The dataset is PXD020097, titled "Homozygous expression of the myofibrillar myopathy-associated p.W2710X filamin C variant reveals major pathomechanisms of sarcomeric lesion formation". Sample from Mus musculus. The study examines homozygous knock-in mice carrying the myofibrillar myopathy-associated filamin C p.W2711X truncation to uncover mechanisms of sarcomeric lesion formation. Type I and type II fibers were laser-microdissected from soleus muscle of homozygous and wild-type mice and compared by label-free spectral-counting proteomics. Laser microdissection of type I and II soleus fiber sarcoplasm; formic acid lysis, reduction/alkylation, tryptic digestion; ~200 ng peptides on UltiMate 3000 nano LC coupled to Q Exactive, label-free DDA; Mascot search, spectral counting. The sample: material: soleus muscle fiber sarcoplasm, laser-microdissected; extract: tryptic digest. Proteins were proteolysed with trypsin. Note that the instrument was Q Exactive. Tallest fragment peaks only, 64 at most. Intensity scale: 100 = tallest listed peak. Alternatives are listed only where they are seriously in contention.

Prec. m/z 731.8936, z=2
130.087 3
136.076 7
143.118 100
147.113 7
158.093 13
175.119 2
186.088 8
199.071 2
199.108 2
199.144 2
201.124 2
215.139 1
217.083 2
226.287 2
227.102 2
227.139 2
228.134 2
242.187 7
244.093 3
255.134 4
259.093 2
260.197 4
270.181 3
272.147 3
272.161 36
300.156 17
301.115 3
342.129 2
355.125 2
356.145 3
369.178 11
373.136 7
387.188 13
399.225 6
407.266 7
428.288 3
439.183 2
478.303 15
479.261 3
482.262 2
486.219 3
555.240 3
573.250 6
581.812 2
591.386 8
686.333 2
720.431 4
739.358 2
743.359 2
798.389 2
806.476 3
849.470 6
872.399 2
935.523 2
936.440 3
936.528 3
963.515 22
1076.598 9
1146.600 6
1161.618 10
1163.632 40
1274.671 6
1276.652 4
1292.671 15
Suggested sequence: (+57.02)-IESLNEEIAFLK [0.75]
Annotated peaks:
* 130.09 = y1-NH3
* 143.12 = a1
* 147.11 = y1
* 199.07 = int(ES-H2O)
* 201.12 = int(SL)
* 217.08 = int(ES)
* 228.13 = int(LN)
* 242.19 = y2-H2O
* 244.09 = int(NE)
* 259.09 = int(EE)
* 260.20 = y2
* 272.16 = a2
* 300.16 = b2
* 355.13 = int(NEE-H2O)
* 369.18 = b3-H2O
* 373.14 = int(NEE)
* 387.19 = b3
* 407.27 = y3
* 478.30 = y4
* 482.26 = y8 2+
* 486.22 = int(LNEE)
* 591.39 = y5
* 720.43 = y6
* 743.36 = b6
* 849.47 = y7
* 872.40 = b7
* 963.52 = y8
* 1076.60 = y9
* 1146.60 = y10-NH3
* 1163.63 = y10
* 1274.67 = y11-H2O
* 1292.67 = y11